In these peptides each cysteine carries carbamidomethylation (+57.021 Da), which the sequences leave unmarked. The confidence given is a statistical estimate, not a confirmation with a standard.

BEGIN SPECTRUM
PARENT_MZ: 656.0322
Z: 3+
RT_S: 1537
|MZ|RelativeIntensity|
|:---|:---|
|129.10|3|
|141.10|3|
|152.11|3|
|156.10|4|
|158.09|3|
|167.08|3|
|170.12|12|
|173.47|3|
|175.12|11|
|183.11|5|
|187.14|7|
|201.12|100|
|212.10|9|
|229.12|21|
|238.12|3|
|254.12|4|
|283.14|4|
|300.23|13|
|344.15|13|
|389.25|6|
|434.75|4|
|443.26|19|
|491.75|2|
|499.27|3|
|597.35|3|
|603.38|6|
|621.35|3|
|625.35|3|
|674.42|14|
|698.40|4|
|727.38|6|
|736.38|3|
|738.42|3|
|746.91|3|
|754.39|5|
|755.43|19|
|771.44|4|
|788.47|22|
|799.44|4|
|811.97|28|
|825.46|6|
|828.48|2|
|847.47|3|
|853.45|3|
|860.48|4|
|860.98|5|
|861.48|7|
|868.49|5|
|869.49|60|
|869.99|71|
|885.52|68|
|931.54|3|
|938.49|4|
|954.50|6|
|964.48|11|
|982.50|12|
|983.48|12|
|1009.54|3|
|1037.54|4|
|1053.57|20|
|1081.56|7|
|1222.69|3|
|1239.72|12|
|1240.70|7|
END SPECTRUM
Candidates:
#1 DLDINRPGTVPNAK[hydroxyisobutyryl]TLR | 90%
PTMs: hydroxyisobutyrylation on K14 | Elemental formula: C84H144N26O28 | Error: +5.3 ppm | Bonds covered: 12 of 16 | Protein: Protein NDRG4 (Ndrg4, Q8BTG7) | Residues: 210-226 | Taxon: Mus musculus | Measured neutral mass: 1965.075 Da
What each peak is:
mz,ion
175.12,y1
389.25,y3
603.38,y4
674.42,y5
788.47,y6
885.52,y7
443.26,y7 2+
1239.72,y11
698.40,y12 2+
755.43,y13 2+
811.97,y14 2+
869.49,y15 2+
229.12,b2
344.15,b3
727.38,b6
982.50,b9
491.75,b9 2+
1081.56,b10
158.09,y1-NH3
771.44,y6-NH3
868.49,y7-NH3
434.75,y7-NH3 2+
1222.69,y11-NH3
746.91,y13-NH3 2+
860.48,y15-H2O 2+
860.98,y15-NH3 2+
964.48,b9-H2O
201.12,a2
954.50,a9
1053.57,a10
212.10,internal PN
283.14,internal PNA
861.48,y15-NH3 2+ 13C
869.99,y15 2+ 13C

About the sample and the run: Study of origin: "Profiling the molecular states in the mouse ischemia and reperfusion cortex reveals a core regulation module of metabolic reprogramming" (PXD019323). Species of origin: Mus musculus. Digestion of the proteins employed trypsin. Instrument and fragmentation method: Q Exactive Plus, HCD.